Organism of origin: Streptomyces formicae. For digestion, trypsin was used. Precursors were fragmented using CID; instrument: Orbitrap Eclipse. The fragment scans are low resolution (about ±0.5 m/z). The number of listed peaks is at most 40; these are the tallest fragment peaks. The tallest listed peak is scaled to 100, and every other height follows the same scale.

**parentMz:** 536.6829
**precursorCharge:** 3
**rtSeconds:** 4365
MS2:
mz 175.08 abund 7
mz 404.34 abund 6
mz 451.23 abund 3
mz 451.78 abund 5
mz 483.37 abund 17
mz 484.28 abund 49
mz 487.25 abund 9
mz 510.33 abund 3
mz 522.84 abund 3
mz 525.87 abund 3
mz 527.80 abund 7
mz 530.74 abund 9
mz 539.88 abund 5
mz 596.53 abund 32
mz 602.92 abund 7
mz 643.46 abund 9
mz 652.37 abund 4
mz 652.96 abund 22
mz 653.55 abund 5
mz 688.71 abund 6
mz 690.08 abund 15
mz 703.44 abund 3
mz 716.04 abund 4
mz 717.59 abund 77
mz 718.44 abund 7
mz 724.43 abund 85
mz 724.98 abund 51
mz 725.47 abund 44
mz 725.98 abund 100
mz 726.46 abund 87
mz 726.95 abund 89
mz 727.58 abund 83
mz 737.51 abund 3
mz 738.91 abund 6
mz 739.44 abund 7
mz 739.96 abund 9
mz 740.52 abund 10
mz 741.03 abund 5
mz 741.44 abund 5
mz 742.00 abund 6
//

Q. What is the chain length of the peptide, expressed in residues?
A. Number of residues: 8.

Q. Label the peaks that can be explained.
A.
ion	m/z
b7^2	717.59
b5^2	596.53
b6^2	652.96
b3^2	483.37
y5	643.46
y1	175.08
y7^2	602.92
b1	404.34
b4^2	539.88

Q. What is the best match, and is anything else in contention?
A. (+304.21)-VK(+304.21)ELILER - confident